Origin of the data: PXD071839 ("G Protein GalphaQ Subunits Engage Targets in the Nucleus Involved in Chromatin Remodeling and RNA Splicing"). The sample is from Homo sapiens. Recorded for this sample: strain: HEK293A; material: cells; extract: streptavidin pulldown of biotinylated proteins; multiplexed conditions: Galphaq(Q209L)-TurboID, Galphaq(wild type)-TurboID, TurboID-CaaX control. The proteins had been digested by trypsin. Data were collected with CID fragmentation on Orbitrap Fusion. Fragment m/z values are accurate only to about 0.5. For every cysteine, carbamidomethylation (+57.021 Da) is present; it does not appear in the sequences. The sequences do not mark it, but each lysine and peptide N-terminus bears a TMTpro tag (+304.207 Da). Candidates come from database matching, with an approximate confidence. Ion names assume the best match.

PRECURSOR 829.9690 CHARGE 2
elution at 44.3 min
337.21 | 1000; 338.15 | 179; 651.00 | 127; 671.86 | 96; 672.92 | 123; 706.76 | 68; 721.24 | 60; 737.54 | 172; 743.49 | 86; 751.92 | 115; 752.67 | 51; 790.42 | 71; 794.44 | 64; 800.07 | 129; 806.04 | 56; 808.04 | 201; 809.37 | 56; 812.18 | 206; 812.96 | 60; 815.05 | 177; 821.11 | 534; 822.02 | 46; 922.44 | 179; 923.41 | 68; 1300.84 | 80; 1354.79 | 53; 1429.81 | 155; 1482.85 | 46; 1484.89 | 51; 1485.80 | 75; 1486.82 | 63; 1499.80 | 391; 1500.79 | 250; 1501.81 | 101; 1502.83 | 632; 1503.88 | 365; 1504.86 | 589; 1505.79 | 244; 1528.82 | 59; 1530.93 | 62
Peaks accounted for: 721.24 [y7], 922.44 [y10], 737.54 [b1], 794.44 [b2], 1300.84 [b8], 651.00 [b8^2+], 1484.89 [b10], 790.42 [y8-H2O], 821.11 [precursor-H2O^2+], 923.41 [y10 isotope]
Rank 1: KGGSTSSSPSR (firm)
Mods: only the fixed ones; Elemental formula: C56[13C]14H121N17[15N]4O24; Calculated monoisotopic mass: 1657.9244 Da; Mass error: -0.6 ppm; Explained intensity: 20%; Cleavages seen: 5 of 10; Protein: Delta(14)-sterol reductase LBR (LBR, Q14739); Organism: Homo sapiens; Observed mass: 1657.923 Da